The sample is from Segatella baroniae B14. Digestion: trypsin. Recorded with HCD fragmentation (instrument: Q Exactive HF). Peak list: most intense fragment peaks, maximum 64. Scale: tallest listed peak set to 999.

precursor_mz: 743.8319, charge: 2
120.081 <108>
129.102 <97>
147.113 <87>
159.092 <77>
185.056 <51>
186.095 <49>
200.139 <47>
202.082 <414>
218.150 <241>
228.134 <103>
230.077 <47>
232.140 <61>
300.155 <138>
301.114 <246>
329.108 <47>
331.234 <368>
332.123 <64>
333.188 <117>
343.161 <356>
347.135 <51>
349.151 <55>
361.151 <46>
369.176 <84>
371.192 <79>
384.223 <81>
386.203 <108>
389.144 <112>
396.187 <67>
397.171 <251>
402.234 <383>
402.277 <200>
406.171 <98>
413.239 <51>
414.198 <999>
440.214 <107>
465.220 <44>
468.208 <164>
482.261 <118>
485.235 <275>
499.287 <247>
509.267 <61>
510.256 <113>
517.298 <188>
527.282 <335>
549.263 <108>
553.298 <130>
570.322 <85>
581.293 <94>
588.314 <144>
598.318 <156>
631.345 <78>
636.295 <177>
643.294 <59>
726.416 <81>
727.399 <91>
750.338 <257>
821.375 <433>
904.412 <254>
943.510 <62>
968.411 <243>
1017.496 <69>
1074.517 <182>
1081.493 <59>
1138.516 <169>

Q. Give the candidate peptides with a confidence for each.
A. SNFGLM[Oxidation]ANSSETGR [99%]

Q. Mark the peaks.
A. 232.14 -> y2; 333.19 -> y3; 549.26 -> y5; 636.30 -> y6; 750.34 -> y7; 821.38 -> y8; 968.41 -> y9; 1081.49 -> y10; 1138.52 -> y11; 643.29 -> y12(2+); 202.08 -> b2; 349.15 -> b3; 406.17 -> b4; 904.41 -> y9-64; 1017.50 -> y10-64; 1074.52 -> y11-64; 185.06 -> b2-17; 332.12 -> b3-17; 389.14 -> b4-17; 465.22 -> int. FGLM[Oxidation]; 120.08 -> F immonium